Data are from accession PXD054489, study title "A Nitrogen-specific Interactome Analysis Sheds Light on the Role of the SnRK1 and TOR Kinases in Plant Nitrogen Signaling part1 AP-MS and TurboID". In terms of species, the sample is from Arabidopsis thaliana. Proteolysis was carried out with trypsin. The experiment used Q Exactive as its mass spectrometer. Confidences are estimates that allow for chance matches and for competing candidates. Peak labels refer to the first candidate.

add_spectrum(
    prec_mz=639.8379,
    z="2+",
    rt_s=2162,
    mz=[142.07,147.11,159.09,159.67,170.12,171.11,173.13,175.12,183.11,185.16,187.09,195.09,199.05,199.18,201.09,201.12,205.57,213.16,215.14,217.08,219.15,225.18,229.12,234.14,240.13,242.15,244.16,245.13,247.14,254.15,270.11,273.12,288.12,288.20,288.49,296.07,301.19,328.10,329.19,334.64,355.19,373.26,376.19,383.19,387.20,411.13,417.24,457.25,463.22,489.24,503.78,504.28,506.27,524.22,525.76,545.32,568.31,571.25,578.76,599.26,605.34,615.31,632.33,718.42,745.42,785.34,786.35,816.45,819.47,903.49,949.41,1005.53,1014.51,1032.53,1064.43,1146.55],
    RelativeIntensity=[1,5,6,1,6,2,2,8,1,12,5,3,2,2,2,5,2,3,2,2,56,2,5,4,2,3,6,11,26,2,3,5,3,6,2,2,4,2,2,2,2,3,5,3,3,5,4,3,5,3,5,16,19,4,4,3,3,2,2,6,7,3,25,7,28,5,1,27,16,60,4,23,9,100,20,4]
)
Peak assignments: 175.12: y1, 288.20: y2, 417.24: y3, 504.28: y4, 632.33: y5, 745.42: y6, 816.45: y7, 903.49: y8, 1032.53: y9, 247.14: b2, 376.19: b3, 463.22: b4, 615.31: y5-NH3, 1014.51: y9-H2O, 219.15: a2, 201.12: internal-VE-CO, 217.08: internal-ES, 229.12: internal-VE, 242.15: internal-LQ, 270.11: internal-ESA-H2O, 288.12: internal-ESA
ID: FVESALQSELR
Reliability: firm, 99%
Mods: none; Monoisotopic mass: 1277.6616 Da; Mass error: -0.2 ppm; Matched intensity: 61%; Order not shown by the fragments: F1-V2